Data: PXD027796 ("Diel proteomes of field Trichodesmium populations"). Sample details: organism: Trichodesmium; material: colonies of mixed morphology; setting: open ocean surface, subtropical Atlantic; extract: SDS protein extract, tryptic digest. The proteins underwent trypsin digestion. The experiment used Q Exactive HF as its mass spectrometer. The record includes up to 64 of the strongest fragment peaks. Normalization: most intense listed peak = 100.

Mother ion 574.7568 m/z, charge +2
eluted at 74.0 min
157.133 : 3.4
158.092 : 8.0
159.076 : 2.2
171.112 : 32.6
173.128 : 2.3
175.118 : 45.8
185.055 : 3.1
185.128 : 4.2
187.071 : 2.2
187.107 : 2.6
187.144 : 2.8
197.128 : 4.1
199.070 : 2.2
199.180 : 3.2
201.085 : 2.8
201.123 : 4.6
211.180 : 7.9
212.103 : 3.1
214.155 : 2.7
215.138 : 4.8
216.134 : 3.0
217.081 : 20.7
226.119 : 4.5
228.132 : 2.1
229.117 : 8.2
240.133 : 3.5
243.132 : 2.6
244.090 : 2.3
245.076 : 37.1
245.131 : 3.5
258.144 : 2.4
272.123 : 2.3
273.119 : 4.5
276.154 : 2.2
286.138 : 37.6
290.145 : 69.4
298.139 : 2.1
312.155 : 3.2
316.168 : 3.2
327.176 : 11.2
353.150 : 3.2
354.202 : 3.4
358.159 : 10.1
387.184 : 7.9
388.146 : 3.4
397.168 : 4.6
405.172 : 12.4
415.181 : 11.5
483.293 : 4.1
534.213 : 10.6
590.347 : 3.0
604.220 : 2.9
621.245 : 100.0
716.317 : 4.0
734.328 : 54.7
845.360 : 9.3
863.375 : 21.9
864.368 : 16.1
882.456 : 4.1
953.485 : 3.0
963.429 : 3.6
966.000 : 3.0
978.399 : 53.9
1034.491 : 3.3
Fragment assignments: 158.09 y1-NH3+, 171.11 b2+, 173.13 internal-LS-CO, 175.12 y1+, 199.07 internal-SE-H2O, 201.12 internal-LS, 215.14 internal-EL-CO, 217.08 internal-SE, 229.12 internal-LD, 243.13 internal-EL, 245.08 internal-DE, 258.14 a3+, 273.12 y2-NH3+, 286.14 b3+, 290.15 y2+, 358.16 internal-LDE, 387.18 a4+, 388.15 y3-NH3+, 397.17 b4-H2O+, 405.17 y3+, 415.18 b4+, 534.21 y4+, 604.22 y5-NH3+, 621.25 y5+, 716.32 y6-H2O+, 734.33 y6+, 845.36 y7-H2O+, 863.38 y7+, 978.40 y8+
Leading candidate: GLDELSEDDR, 99%
Cleavages seen: 8 of 9 | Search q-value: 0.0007 | Neutral mass: 1147.499 Da | Residues whose order the peaks leave open: G1-L2